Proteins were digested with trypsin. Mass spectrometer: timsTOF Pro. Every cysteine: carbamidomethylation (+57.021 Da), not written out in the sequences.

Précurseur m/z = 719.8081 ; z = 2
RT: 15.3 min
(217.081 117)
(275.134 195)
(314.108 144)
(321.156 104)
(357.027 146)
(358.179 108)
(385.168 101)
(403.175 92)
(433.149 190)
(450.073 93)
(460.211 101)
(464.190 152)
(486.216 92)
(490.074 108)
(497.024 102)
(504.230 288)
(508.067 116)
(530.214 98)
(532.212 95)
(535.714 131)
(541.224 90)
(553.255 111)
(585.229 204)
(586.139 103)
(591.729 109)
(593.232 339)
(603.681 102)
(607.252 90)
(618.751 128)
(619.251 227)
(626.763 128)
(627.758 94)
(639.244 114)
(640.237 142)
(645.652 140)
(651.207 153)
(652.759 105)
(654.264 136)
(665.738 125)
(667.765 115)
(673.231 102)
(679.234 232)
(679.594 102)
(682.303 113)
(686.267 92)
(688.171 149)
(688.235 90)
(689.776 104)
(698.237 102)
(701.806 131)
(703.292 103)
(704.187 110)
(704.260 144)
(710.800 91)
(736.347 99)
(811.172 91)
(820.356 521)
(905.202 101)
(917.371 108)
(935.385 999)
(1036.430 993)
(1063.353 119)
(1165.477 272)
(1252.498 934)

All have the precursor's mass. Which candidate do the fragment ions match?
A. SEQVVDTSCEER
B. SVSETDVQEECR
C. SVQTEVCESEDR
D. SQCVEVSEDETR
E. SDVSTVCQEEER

B.

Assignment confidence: confident
Annotation: 935.385 is y7 | 1036.430 is y8 | 1252.498 is y10 | 820.356 is y6 | 593.232 is y4 | 504.230 is b5 | 1165.477 is y9 | 619.251 is b6 | 464.190 is y3 | 704.260 is y5-NH3 | 626.763 is y10^2 | 217.081 is internal-SE | 667.765 is y11-NH3^2 | 917.371 is y7-H2O | 703.292 is y5-H2O | 385.168 is b4-H2O | 403.175 is b4 | 486.216 is b5-H2O | 710.800 is precursor-H2O^2